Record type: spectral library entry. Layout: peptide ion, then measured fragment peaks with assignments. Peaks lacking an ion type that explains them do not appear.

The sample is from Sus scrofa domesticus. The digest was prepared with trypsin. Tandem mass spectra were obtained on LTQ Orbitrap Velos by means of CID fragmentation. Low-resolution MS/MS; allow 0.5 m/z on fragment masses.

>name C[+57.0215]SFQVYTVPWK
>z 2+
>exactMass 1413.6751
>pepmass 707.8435
(248.1 0.07) "b2";
(377.3 0.07) "b3-H2O";
(412.3 0.04) "y3-H2O";
(430.3 1.00) "y3";
(506.2 0.06) "b4-NH3";
(523.3 0.08) "b4";
(529.5 0.17) "y4";
(605.3 0.12) "b5-NH3";
(622.4 0.10) "b5";
(630.5 0.14) "y5";
(631.4 0.07) "y5 13C";
(785.5 0.05) "b6";
(793.6 0.33) "y6";
(892.6 0.09) "y7";
(967.5 0.10) "b8-H2O";
(968.4 0.24) "b8-NH3";
(969.6 0.07) "b8-NH3 13C";
(985.6 0.11) "b8";
(1020.6 0.14) "y8";
(1251.7 0.06) "b10-NH3"
$$$$
Reliability: 99%